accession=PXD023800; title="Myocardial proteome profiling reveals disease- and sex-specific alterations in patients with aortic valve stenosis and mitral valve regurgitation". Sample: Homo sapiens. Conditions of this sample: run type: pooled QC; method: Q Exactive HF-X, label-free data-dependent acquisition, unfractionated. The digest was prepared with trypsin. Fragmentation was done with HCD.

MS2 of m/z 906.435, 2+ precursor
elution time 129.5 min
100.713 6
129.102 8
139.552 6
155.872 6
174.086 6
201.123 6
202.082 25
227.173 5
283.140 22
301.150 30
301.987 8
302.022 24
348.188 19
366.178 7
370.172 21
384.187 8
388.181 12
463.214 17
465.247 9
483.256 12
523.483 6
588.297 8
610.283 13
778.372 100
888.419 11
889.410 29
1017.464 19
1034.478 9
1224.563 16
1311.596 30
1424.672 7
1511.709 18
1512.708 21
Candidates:
- NSVSLSW(+3.99)QQPAFDGGSK: 90%
From protein: Titin (TTN, Q8WZ42) | Position in protein: 27709-27725
Fragment matches: 129.102 = y1-H2O+, 174.086 = a2+, 201.123 = internal SL, 202.082 = b2+, 283.140 = b3-H2O+, 301.150 = b3+, 348.188 = y4+, 370.172 = b4-H2O+, 388.181 = b4+, 463.214 = y5+, 483.256 = b5-H2O+, 588.297 = b6+, 610.283 = y6+, 778.372 = b7+, 888.419 = b8-H2O+, 889.410 = b8-NH3+, 1017.464 = b9-NH3+, 1224.563 = y11+, 1311.596 = y12+, 1424.672 = y13+, 1511.709 = y14+, 1512.708 = y14+ 13C